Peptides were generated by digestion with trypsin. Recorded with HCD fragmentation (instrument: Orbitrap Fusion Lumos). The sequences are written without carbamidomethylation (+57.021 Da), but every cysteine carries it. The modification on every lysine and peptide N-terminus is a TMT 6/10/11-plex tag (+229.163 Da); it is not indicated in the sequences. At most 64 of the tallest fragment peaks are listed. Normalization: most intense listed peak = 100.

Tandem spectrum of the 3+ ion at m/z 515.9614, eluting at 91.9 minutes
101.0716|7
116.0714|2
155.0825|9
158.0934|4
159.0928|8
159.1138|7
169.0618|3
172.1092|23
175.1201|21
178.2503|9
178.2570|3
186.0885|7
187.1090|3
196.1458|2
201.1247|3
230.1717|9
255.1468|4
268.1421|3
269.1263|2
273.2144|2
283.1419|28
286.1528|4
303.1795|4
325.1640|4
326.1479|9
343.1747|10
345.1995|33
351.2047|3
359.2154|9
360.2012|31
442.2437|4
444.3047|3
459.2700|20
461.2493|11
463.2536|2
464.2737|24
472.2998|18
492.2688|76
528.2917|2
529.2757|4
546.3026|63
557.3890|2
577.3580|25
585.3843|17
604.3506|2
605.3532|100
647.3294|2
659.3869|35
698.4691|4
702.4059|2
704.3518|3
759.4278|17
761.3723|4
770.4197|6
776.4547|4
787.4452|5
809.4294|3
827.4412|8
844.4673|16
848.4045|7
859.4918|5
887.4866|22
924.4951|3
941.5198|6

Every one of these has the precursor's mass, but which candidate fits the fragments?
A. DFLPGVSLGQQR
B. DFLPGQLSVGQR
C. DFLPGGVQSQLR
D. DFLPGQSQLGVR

Best fit: B
Totals of matched b and y ions: 10 for A, 15 for B, 9 for C and 11 for D.

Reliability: 0.99
Peak annotations: immonium Q (101.0716), int PG (155.0825), y1-NH3+ (158.0934), int SV-CO (159.1138), y1+ (175.1201), int GQ (186.0885), int SV (187.1090), int LS (201.1247), whole tag (230.1717), int PGQ (283.1419), y2-NH3+ (286.1528), y2+ (303.1795), y3-NH3+ (343.1747), b1+ (345.1995), y3+ (360.2012), y4-NH3+ (442.2437), y4+ (459.2700), a2+ (464.2737), b2+ (492.2688), y5-H2O+ (528.2917), y5-NH3+ (529.2757), y5+ (546.3026), a3+ (577.3580), b3+ (605.3532), y6+ (659.3869), b4+ (702.4059), b5+ (759.4278), y7-NH3+ (770.4197), y7+ (787.4452), y8-NH3+ (827.4412), y8+ (844.4673), a6+ (859.4918), b6+ (887.4866), y9-NH3+ (924.4951), y9+ (941.5198)